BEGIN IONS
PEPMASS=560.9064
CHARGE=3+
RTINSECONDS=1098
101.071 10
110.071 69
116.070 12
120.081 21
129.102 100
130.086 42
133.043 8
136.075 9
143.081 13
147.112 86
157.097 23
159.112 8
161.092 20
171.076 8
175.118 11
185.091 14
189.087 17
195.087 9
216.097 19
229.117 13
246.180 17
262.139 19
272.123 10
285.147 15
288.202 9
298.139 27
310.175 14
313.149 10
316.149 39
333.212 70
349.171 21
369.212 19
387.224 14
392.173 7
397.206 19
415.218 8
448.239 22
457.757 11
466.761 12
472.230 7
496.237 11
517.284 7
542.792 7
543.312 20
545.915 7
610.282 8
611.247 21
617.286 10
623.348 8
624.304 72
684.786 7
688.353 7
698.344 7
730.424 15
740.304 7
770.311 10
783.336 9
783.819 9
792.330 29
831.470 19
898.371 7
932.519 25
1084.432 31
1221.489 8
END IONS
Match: PSQFHGEQC[+57.0215]NFSDK, probability 99%
Mods: carbamidomethylation on C9; Molecular formula: C71H101N21O25S; Backbone bonds with an ion: 12 of 13; Precursor neutral mass: 1679.697 Da
What each peak is: 147.112 is y(1); 262.139 is y(2); 349.171 is y(3); 496.237 is y(4); 610.282 is y(5); 770.311 is y(6); 898.371 is y(7); 1084.432 is y(9); 1221.489 is y(10); 611.247 is y(10)^2+; 684.786 is y(11)^2+; 792.330 is y(13)^2+; 185.091 is b(2); 313.149 is b(3); 783.336 is b(7); 392.173 is b(7)^2+; 129.102 is y(1)-H2O; 130.086 is y(1)-NH3; 740.304 is y(12)-NH3^2+; 783.819 is y(13)-NH3^2+; 157.097 is a(2); 101.071 is Imm-Q; 110.071 is Imm-H; 120.081 is Imm-F; 133.043 is Imm-C(cam)

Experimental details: The proteins had been digested by trypsin. What were the spectra measured on? Q Exactive HF-X.